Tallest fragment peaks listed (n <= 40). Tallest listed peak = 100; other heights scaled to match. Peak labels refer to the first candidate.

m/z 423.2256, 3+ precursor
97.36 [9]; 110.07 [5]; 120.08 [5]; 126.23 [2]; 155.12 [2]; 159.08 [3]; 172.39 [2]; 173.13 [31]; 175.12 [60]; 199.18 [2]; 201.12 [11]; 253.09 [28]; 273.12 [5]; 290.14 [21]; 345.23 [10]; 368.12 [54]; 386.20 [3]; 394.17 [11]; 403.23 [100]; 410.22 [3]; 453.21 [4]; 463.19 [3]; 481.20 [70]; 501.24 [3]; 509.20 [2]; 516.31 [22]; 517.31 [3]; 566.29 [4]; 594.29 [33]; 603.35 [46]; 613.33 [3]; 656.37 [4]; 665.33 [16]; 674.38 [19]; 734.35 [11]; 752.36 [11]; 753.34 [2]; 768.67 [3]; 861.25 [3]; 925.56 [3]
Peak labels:
175.12	y1
290.14	y2
403.23	y3
516.31	y4
603.35	y5
674.38	y6
253.09	b2
368.12	b3
481.20	b4
594.29	b5
665.33	b6
752.36	b7
273.12	y2-NH3
386.20	y3-NH3
656.37	y6-H2O
463.19	b4-H2O
734.35	b7-H2O
453.21	a4
566.29	a5
159.08	int. AS
173.13	int. SI-CO
201.12	int. SI
110.07	imm H
Candidate: DHDLLASILDR (prob. 0.99)
Molecular formula: C54H90N16O19
Matched intensity: 89%
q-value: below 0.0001
Protein match: ATP-binding protein (Pden_2087, A1B3T5)
Order not fixed by the main ion series: D1-H2

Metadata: The sample under study is from Paracoccus denitrificans SD1. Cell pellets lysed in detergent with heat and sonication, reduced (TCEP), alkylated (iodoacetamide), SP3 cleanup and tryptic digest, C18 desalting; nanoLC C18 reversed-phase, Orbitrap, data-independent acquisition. Experimental condition: material: cells. Proteins were proteolysed with trypsin. Instrument: Orbitrap Exploris 480, HCD.